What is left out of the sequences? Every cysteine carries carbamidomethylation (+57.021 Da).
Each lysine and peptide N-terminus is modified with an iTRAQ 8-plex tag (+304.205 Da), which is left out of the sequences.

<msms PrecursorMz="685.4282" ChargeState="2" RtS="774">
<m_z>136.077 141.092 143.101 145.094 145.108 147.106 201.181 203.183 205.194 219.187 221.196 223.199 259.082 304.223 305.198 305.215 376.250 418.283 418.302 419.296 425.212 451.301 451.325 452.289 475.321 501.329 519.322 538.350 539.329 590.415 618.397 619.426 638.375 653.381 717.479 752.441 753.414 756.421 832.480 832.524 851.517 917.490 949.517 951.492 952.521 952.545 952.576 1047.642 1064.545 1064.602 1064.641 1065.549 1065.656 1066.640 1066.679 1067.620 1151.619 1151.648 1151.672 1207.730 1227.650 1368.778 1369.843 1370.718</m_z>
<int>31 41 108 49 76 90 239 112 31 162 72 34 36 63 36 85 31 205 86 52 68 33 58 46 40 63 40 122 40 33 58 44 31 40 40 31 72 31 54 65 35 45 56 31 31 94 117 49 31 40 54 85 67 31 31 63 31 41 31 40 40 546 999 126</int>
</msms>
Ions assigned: y2 538.350, y6 952.576, b1 418.302, tag ion 305.215, b5 832.524, b2-H2O 501.329, y1 451.325, y3 653.381, b4 717.479, y5 851.517, a3 590.415, y4 752.441
Proposed peptides:
* ITVVDSK | 90%
Modifications: only the fixed ones; Precursor mass error: -1.4 ppm; Residues whose order the peaks leave open: none

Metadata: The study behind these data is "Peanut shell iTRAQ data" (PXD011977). Taxon: Arachis hypogaea. Sample conditions: run type: fraction series; material: shell; extract: high-pH reversed-phase peptide fraction; itraq channels: mixed treatment conditions. Protease used: trypsin. Measured on TripleTOF 5600.